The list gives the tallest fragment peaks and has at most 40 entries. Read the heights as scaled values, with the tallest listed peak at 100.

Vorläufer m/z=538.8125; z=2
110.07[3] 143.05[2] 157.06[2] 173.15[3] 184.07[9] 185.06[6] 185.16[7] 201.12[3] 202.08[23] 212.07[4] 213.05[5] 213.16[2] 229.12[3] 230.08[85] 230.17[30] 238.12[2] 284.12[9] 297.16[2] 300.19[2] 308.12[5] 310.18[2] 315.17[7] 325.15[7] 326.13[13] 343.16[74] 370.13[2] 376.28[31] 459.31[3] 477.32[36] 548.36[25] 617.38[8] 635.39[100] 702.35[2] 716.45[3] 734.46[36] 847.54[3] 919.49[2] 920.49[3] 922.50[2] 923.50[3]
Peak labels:
185.16  int(LV-CO)
201.12  int(DL-CO)
202.08  a2
212.07  b2-H2O
213.05  b2-NH3
213.16  int(LV)
229.12  int(DL)
230.08  b2
230.17  intact tag
300.19  int(LVS)
315.17  a3
325.15  b3-H2O
326.13  b3-NH3
343.16  b3
376.28  y1
459.31  y2-H2O
477.32  y2
548.36  y3
617.38  y4-H2O
635.39  y4
716.45  y5-H2O
734.46  y5
847.54  y6
Peptide matches: {"NDLVSATK[+229.1629]": "99%"}
Modified residues: a TMT 6/10/11-plex tag on K8 | Formula: C43[13C]4H82N11[15N]O16 | Backbone bonds with an ion: 6 of 7 | Observed mass: 1075.610 Da

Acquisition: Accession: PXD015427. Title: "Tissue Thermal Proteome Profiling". The sample was sourced from Rattus norvegicus. enzyme=trypsin. Mass spectrometer Q Exactive, fragmentation HCD.